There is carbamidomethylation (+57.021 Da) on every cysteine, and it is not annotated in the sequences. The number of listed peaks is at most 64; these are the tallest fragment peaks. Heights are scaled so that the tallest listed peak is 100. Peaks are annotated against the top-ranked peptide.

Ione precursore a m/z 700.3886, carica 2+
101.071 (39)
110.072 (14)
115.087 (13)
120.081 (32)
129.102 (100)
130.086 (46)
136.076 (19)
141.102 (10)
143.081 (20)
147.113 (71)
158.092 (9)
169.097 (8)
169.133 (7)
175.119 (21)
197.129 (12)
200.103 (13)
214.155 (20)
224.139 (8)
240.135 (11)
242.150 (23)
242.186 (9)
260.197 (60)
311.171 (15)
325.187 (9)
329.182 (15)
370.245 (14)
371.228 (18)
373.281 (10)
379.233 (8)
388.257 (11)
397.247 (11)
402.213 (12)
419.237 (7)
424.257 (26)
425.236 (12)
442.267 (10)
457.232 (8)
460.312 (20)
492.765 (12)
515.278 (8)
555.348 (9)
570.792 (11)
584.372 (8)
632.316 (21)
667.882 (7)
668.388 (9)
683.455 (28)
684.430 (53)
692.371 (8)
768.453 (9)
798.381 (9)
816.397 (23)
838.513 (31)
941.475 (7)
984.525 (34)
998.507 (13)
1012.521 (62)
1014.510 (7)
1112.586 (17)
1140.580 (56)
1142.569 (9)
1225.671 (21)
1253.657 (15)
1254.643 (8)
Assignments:
101.071: imm Q
115.087: a2
120.081: imm F
129.102: y1-H2O
130.086: y1-NH3
143.081: b2
147.113: y1
200.103: b3
242.186: y2-H2O
260.197: y2
325.187: PVQ internal
370.245: y3-H2O
371.228: y3-NH3
388.257: y3
457.232: b9^2
570.792: b11^2
584.372: y5
632.316: b6
768.453: y7
798.381: b8-H2O
816.397: b8
984.525: a10
1012.521: b10
1112.586: a11
1140.580: b11
1225.671: a12
1253.657: b12
Best match: AAGFERPSPVQLK
Posterior probability: 99%
Theoretical neutral mass: 1398.7619 Da
Share of listed intensity explained: 59%
Backbone bonds with an ion: 8 of 12
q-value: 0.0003
Source protein: Probable ATP-dependent RNA helicase DDX20 (DDX20, Q9UHI6)
Residues: 79-91
Order not shown by the fragments: F4-R6, P7-S8

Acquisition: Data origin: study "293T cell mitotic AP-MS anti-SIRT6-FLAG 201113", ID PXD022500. The biological source of the sample is Homo sapiens. Experimental condition: strain: HEK293T; material: cells; treatment: paclitaxel (mitotic arrest); time: mitosis; medium: DMEM with 10% fetal bovine serum; extract: anti-FLAG immunoprecipitation, in-gel digest. Protease: trypsin. Instrument: Q Exactive HF; fragmentation: HCD.